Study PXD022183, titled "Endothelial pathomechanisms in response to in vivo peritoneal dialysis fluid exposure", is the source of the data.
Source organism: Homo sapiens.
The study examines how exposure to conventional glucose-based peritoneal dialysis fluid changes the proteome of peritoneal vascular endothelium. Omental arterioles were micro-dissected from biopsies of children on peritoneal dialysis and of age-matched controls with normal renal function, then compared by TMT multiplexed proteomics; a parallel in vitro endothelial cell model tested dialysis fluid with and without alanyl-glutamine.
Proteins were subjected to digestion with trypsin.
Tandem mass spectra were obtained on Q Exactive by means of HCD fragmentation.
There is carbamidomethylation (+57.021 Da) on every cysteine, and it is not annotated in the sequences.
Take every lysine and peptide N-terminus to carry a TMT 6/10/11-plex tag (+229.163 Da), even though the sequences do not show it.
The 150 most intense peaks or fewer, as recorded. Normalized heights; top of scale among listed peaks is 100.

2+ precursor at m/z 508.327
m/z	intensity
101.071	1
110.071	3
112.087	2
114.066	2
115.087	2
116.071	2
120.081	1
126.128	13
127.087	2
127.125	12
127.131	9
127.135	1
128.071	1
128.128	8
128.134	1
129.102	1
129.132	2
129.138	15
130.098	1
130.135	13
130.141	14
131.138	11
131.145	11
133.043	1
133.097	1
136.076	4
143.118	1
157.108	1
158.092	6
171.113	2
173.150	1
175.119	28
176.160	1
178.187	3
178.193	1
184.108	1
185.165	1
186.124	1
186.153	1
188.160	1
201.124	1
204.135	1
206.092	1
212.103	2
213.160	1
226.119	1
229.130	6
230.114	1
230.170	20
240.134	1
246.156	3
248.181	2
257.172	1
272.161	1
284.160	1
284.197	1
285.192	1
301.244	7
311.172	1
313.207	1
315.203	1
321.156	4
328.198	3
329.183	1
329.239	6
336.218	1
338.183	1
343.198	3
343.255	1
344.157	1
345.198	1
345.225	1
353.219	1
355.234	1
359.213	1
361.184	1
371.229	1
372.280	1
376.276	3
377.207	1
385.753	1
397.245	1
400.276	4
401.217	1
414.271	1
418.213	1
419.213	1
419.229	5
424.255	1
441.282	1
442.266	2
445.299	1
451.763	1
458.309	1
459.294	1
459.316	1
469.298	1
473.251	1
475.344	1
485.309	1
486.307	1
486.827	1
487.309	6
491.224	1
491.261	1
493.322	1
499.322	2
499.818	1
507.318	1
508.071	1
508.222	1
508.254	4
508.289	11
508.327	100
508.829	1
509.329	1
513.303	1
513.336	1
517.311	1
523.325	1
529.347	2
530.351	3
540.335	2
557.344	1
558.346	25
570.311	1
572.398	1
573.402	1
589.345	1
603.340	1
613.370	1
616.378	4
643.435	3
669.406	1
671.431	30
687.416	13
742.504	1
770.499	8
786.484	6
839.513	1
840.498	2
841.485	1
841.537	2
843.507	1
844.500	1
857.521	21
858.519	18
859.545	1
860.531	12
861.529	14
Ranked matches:
1) VASALVAR (99%)
Monoisotopic mass: 1014.6389 Da; Matched intensity: 71%; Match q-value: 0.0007; Protein match: O-phosphoseryl-tRNA(Sec) selenium transferase (SEPSECS, Q9HD40); Neutral mass: 1014.639 Da; Order not fixed by the main ion series: none
Fragment annotation: 112.087 = imm. R-17; 126.128 = tag reporter; 127.125 = tag reporter; 127.131 = tag reporter; 127.135 = tag reporter; 128.128 = tag reporter; 128.134 = tag reporter; 129.132 = tag reporter; 129.138 = tag reporter; 130.135 = tag reporter; 130.141 = tag reporter; 131.138 = tag reporter; 131.145 = tag reporter; 143.118 = internal VA-28; 157.108 = y1-18; 158.092 = y1-17; 171.113 = internal VA; 175.119 = y1; 185.165 = internal LV-28; 212.103 = internal ASA-18; 213.160 = internal LV; 229.130 = y2-17; 230.114 = internal ASA; 230.170 = cleaved tag; 246.156 = y2; 272.161 = internal SAL; 284.197 = internal ALV; 301.244 = a1; 328.198 = y3-17; 329.239 = b1; 343.198 = internal ASAL; 345.225 = y3; 355.234 = internal ALVA; 371.229 = internal SALV; 372.280 = a2; 400.276 = b2; 441.282 = y4-17; 458.309 = y4; 459.316 = y4 isotope; 469.298 = b3-18; 487.309 = b3; 499.322 = precursor-18^2+; 508.327 = precursor^2+; 508.829 = precursor^2+ isotope; 509.329 = precursor^2+ 2nd isotope; 529.347 = y5; 530.351 = a4; 540.335 = b4-18; 558.346 = b4; 616.378 = y6; 643.435 = a5; 669.406 = y7-18; 671.431 = b5; 687.416 = y7; 742.504 = a6; 770.499 = b6; 841.537 = b7